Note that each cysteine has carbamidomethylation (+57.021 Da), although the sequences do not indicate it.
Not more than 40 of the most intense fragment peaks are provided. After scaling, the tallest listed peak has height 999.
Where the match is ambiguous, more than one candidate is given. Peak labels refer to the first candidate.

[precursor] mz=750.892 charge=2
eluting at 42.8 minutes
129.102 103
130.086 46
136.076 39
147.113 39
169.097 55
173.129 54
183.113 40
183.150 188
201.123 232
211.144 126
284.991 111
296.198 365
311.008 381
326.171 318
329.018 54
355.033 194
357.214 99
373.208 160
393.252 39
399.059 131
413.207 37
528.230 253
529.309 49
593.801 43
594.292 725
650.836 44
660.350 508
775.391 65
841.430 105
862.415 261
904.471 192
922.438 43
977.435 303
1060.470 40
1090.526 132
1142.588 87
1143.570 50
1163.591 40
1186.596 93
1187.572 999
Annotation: 147.113 -> y1, 373.208 -> y3, 529.309 -> y4, 660.350 -> y5, 862.415 -> y7, 977.435 -> y8, 1090.526 -> y9, 1187.572 -> y10, 594.292 -> y10++, 650.836 -> y11++, 201.123 -> b2, 841.430 -> b8, 129.102 -> y1-H2O, 130.086 -> y1-NH3, 183.113 -> b2-H2O, 296.198 -> b3-H2O, 393.252 -> b4-H2O, 173.129 -> a2, 183.150 -> internal IP-CO, 211.144 -> internal IP, 326.171 -> internal PLD, 528.230 -> internal PLDSN[Deamidated]
Peptide call: ISIPLDSN[Deamidated]MRPEK, probability 99%
Modifications: deamidation on N8
Elemental formula: C64H109N17O22S
Theoretical neutral mass: 1499.7654 Da
Intensity explained: 74%
Bonds covered: 9 of 12
Protein match: Organic anion transporter 7 (SLC22A9, Q8IVM8)
Protein's organism: Homo sapiens
Residues whose order the peaks leave open: I1-S2, S7-N8, P11-E12

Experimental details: The sample analysed here came from Homo sapiens. The proteins were cleaved with trypsin. How were the ions fragmented? By HCD.